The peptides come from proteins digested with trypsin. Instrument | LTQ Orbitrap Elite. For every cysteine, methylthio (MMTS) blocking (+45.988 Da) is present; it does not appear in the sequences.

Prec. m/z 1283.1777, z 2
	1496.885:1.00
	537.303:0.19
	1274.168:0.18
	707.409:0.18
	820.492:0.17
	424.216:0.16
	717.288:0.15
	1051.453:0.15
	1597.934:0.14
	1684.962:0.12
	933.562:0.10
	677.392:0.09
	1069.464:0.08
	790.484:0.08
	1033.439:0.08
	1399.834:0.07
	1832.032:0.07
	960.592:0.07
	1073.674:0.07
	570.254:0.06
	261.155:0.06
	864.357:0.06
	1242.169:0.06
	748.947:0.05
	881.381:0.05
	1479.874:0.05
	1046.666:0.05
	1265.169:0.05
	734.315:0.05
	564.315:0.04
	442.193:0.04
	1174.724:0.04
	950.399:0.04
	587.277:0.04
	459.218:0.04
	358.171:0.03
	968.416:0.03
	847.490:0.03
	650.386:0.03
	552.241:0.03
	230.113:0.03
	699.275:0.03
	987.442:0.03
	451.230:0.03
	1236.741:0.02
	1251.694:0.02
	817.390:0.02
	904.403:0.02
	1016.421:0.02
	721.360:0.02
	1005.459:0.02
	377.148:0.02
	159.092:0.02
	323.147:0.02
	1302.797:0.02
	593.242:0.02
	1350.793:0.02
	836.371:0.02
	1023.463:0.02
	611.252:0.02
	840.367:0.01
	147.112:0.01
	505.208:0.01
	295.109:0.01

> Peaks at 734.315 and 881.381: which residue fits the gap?
Difference 147.066, in line with phenylalanine (F) (residue mass 147.068).

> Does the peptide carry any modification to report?
Yes. Modification entry: oxidation on M6.

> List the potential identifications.
QTQTQM[Oxidation]FSTPPQQLILGIIYNK
P(correct): 99%

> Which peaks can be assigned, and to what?
147.112: y1
261.155: y2
424.216: y3
537.303: y4
650.386: y5
707.409: y6
820.492: y7
1046.666: y9
1174.724: y10
1399.834: y12
1496.885: y13
748.947: y13^2
1597.934: y14
1684.962: y15
1832.032: y16
230.113: b2
358.171: b3
459.218: b4
587.277: b5
734.315: b6
881.381: b7
968.416: b8
1069.464: b9
1479.874: y13-17
442.193: b4-17
570.254: b5-17
717.288: b6-17
864.357: b7-17
950.399: b8-18
1005.459: b9-64
1051.453: b9-18
1274.168: parent-18^2
295.109: int(M[Oxidation]F)
377.148: int(TQM[Oxidation])
451.230: int(PPQQ)
505.208: int(QTQM[Oxidation])
564.315: int(PPQQL)

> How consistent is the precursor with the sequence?
The computed m/z is 1283.1727; the error is therefore +3.9 ppm.